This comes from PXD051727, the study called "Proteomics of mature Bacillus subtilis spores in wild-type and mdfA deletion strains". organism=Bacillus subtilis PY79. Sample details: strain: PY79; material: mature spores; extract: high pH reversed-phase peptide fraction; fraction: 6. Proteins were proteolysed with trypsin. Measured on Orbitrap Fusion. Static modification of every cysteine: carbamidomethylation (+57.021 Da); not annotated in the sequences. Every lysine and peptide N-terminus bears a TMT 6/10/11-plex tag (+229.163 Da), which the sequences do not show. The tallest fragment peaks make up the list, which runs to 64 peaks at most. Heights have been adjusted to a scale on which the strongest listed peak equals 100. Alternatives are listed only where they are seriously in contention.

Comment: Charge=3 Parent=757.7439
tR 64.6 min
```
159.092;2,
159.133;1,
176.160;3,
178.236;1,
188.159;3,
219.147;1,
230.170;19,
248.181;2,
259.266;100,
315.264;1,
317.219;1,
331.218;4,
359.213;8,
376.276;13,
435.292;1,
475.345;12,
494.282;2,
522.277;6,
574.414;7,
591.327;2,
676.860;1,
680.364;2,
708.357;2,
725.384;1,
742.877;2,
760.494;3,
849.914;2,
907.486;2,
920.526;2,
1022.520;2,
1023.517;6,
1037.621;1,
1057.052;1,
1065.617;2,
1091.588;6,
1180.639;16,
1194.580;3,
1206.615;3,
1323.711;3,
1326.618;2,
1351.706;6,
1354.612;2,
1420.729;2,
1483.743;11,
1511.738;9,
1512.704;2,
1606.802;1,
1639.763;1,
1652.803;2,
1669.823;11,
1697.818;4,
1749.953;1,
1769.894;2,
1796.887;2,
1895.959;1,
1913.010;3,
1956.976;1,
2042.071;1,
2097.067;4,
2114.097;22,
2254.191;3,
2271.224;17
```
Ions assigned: [(376.276, "y1 +K"), (475.345, "y2 +V"), (574.414, "y3 +V"), (760.494, "y4 +W"), (920.526, "y5 +C"), (1091.588, "y7 +GN"), (1206.615, "y8 +D"), (1749.953, "y10 +WK"), (1913.010, "y11 +Y"), (359.213, "b1 +E"), (522.277, "b2 +Y"), (708.357, "b3 +W"), (1065.617, "b4 +K"), (1180.639, "b5 +D"), (1351.706, "b7 +GN"), (1511.738, "b8 +C"), (1697.818, "b9 +W"), (1796.887, "b10 +V"), (1895.959, "b11 +V"), (331.218, "a1"), (494.282, "a2"), (680.364, "a3"), (1037.621, "a4"), (1323.711, "a7"), (1483.743, "a8"), (1669.823, "a9"), (2271.224, "p"), (159.092, "immonium W"), (230.170, "cleaved tag")]
Best match: EYWKDGNCWVVK
Estimated probability: 0.99
Runners-up: n/a
Elemental formula: C97[13C]12H162N21[15N]3O26S
Theoretical neutral mass: 2270.2126 Da
Precursor mass error: -1.2 ppm
Intensity explained: 50%
Backbone bonds with an ion: 10 of 11
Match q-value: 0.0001
Species: Bacillus subtilis
Order not fixed by the main ion series: G6-N7